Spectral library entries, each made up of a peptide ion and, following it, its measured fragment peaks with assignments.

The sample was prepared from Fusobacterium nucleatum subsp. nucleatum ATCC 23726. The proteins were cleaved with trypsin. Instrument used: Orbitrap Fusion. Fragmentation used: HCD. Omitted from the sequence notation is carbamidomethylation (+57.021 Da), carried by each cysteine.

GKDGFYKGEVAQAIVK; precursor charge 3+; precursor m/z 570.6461
```
141.102:24
147.112:91 [y1+]
169.097:33 [b2-NH3+]
173.440:55
175.118:28
186.124:62 [b2+]
187.108:56
200.104:20
201.122:28
212.140:18
218.150:17
240.135:27
242.150:16
245.115:29
246.181:58 [y2+]
271.142:19 [internal-AQA]
283.143:19 [b3-H2O+]
292.165:22
301.152:26 [b3+]
320.125:49 [internal-DGF]
355.162:19
359.265:16 [y3+]
370.208:16 [internal-VAQA]
418.197:16
430.296:35 [y4+]
448.222:16 [internal-KDGF]
466.248:16
505.258:17
520.798:34
521.817:29 [y10++]
527.278:16
541.321:18
544.322:52
545.315:16
553.299:17
556.282:17
558.358:20 [y5+]
561.819:25
562.302:25
577.299:16
612.318:17
629.400:53 [y6+]
640.331:17
657.407:76
658.398:25
668.323:32
676.345:17 [b13++]
677.361:16
705.385:21 [y13++]
705.901:17
728.464:28 [y7+]
762.910:39 [y14++]
763.416:43 [y14++ isotope]
771.407:27
797.391:18
835.409:49 [b8-H2O+]
857.503:16 [y8+]
896.460:16
897.450:17
900.533:44
914.537:100 [y9+]
1017.477:18
1042.630:24 [y10+]
1166.564:20
```
Confidence: almost certain, 99%

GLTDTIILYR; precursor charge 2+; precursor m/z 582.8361
```
120.080:22
129.102:34
130.086:12
136.076:34 [Imm-Y]
143.118:100 [a2+]
147.113:24
158.092:7 [y1-NH3+]
169.134:8
171.113:43 [b2+]
173.126:6
173.422:24
173.460:36
175.119:50 [y1+]
185.165:80
187.144:12 [internal-LT-CO]
197.129:7 [internal-LT-H2O]
199.072:9 [internal-TD-H2O]
199.181:9
213.161:16
215.139:10 [internal-LT]
217.082:20 [internal-TD]
221.131:11
226.158:7
227.181:6
229.127:9
235.107:11
254.151:7 [b3-H2O+]
263.104:10
272.160:12 [b3+]
300.125:15
317.221:19
318.133:20 [internal-TDT]
321.158:13 [y2-NH3+]
338.188:28 [y2+]
369.178:7 [b4-H2O+]
385.218:8
392.149:21
434.229:7
446.263:20
451.268:47 [y3+]
452.262:12
470.229:9 [b5-H2O+]
505.238:9
559.349:10
564.355:100 [y4+]
565.350:34
595.300:6
677.439:49 [y5+]
688.383:12
691.304:13
701.397:11
706.371:9
778.488:67 [y6+]
835.463:14
836.453:11
875.512:12 [y7-H2O+]
893.516:49 [y7+]
895.513:9
915.533:8
950.491:52
976.549:10 [y8-H2O+]
994.567:60 [y8+]
1063.580:7
1064.598:6
```
Confidence: almost certain, 99%

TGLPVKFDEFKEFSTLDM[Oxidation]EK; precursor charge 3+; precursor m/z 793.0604
```
159.077:72 [b2+]
169.134:96
197.129:47
227.140:15
240.135:15
249.125:14
258.147:28 [y2-H2O+]
272.162:42 [b3+]
276.165:40
325.225:49 [internal-PVK]
359.196:43 [y3-CH4SO+]
369.215:18 [b4+]
391.200:15 [internal-KFD]
392.143:23
423.194:64 [y3+]
472.293:27 [internal-PVKF]
474.224:34 [y4-CH4SO+]
496.269:26
520.238:15
538.224:45 [y4+]
539.220:29 [internal-FDEF]
552.283:14 [internal-FKEF]
560.790:26
587.317:54 [internal-PVKFD]
649.301:14
651.305:38 [y5+]
667.311:34
688.356:42 [y6-CH4SO+]
696.360:23 [b12++]
696.872:16
702.678:21 [y17+++]
716.365:47 [internal-PVKFDE]
752.353:46 [y6+]
775.387:67 [y7-CH4SO+]
795.406:24
796.370:23
821.383:15 [y7-H2O+]
839.384:90 [y7+]
842.413:15
858.468:23 [b8+]
859.432:23
859.898:15
863.434:90
891.407:22 [y14++]
906.440:22
922.455:82 [y8-CH4SO+]
923.455:83 [y15-CH4SO++]
955.455:41 [y15++]
973.484:20
986.454:100 [y8+]
987.483:78
991.526:44
1005.492:21
1021.508:52 [y17-CH4SO++]
1033.490:23
1051.497:84 [b18++]
1053.504:65 [y17++]
1097.487:26 [y9-H2O+]
1102.555:23
1115.495:85 [y9+]
1120.568:22
1134.585:26 [b10+]
1179.587:22 [y10-CH4SO+]
1243.597:21 [y10+]
```
Confidence: almost certain, 99%